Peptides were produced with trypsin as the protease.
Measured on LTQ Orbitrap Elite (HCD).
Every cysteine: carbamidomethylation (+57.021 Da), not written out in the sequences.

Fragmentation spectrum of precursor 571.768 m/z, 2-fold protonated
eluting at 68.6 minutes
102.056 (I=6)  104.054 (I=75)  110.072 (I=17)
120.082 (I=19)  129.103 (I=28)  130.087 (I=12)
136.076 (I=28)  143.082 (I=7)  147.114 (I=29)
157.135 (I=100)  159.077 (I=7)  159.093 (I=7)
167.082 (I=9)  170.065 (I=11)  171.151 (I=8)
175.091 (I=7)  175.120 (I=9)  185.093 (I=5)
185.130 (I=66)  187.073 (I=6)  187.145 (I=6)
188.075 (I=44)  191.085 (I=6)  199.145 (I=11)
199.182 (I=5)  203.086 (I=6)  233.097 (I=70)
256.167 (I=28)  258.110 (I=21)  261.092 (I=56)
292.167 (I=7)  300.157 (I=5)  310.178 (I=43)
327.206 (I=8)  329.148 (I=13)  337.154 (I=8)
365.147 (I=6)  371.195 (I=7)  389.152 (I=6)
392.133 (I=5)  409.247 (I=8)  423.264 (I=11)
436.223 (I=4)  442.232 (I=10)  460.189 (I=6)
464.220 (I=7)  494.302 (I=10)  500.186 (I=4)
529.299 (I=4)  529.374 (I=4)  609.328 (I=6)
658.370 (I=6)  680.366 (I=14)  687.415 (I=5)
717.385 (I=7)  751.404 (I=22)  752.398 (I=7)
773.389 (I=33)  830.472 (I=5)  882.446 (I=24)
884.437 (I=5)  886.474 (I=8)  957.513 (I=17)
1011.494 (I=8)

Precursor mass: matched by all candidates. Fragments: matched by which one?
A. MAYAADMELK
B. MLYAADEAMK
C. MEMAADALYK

C.

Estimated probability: 99%
Peak identities:
* 147.114 = y1+
* 310.178 = y2+
* 423.264 = y3+
* 494.302 = y4+
* 609.328 = y5+
* 680.366 = y6+
* 751.404 = y7+
* 882.446 = y8+
* 1011.494 = y9+
* 261.092 = b2+
* 392.133 = b3+
* 129.103 = y1-H2O+
* 130.087 = y1-NH3+
* 292.167 = y2-H2O+
* 233.097 = a2+
* 258.110 = int. AAD
* 300.157 = int. DAL
* 329.148 = int. AADA
* 371.195 = int. ADAL
* 389.152 = int. MAAD
* 102.056 = imm(E)
* 104.054 = imm(M)
* 136.076 = imm(Y)